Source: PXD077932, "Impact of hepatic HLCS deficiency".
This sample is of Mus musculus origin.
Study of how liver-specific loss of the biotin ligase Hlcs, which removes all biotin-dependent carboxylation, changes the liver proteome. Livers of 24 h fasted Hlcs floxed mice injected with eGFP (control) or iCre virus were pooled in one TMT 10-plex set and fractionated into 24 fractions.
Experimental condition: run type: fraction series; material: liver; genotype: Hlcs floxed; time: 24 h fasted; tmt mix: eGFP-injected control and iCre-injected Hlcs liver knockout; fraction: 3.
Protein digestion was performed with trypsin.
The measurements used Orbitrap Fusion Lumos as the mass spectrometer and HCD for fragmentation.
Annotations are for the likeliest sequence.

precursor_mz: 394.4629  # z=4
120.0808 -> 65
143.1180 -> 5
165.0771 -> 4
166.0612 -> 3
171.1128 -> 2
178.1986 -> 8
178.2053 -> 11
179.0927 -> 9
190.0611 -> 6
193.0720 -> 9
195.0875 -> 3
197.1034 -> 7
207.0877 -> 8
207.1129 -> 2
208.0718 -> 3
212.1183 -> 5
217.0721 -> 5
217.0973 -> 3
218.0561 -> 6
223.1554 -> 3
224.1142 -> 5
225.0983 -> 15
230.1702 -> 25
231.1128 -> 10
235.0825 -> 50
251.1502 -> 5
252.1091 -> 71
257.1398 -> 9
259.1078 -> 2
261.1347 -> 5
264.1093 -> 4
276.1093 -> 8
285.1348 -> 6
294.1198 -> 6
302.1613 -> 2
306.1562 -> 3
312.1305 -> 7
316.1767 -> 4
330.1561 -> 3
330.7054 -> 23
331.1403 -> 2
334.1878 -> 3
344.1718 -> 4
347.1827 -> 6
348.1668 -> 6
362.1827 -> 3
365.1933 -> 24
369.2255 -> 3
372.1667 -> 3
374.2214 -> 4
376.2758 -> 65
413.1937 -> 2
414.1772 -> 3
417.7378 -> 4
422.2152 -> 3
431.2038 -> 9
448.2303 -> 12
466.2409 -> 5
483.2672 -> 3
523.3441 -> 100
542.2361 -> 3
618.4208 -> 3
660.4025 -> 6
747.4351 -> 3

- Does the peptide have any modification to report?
  Yes, report a TMT 6/10/11-plex tag on K11.

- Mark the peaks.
  y1 +K[TMT6plex] 376.2758 | y2 +F 523.3441 | y3 +H 660.4025 | y3^2+ 330.7054 | y4 +S 747.4351 | y4^2+ 374.2214 | y5^2+ +S 417.7378 | b2 +NH 252.1091 | b3 +L 365.1933 | b4 +T 466.2409 | b2-NH3 235.0825 | b3-H2O 347.1827 | b3-NH3 348.1668 | b4-H2O 448.2303 | b6-H2O^2+ 362.1827 | a2 224.1142 | int(SH-CO) 197.1034 | int(SH-H2O) 207.0877 | int(HL-CO) 223.1554 | int(SH) 225.0983 | int(HL) 251.1502 | int(HF-CO) 257.1398 | int(HF) 285.1348 | int(SSH-H2O) 294.1198 | int(SSH) 312.1305 | int(SHF) 372.1667 | imm(F) 120.0808 | whole tag 230.1702

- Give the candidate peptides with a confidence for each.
  1) NHLTQFSSHFK[TMT6plex], probability 99%

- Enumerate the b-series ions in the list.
  b2, b3 and b4.

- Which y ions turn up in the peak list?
  y1, y2, y3, y4 and y5.

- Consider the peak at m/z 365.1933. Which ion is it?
  That's b3 at m/z 365.1933, in other words the first 3 residues (NHL), charge 1+.